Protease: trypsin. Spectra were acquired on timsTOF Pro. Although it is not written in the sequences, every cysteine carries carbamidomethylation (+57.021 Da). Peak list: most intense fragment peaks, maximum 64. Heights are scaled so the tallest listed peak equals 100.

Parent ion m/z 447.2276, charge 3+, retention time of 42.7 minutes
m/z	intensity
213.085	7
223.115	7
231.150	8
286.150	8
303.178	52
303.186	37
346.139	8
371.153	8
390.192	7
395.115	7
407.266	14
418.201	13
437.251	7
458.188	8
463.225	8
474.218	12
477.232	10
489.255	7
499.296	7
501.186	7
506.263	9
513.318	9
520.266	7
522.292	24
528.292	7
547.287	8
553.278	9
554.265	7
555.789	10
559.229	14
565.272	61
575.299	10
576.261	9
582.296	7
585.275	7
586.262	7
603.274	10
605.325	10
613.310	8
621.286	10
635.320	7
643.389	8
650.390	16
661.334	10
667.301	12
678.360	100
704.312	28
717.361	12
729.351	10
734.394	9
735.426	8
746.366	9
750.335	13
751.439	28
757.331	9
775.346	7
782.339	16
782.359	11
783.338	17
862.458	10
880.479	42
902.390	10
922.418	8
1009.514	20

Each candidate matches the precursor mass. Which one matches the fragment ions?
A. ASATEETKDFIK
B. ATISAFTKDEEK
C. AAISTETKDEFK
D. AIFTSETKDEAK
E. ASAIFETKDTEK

A = ASATEETKDFIK. b and y ions matched to peaks: 7 for A, 0 for B, 0 for C, 1 for D and 1 for E.

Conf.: confident
Peak labels: y3 407.266, y4 522.292, y9 2+ 555.789, y10-H2O 2+ 582.296, y5 650.390, y6 751.439, y7 880.479, y8 1009.514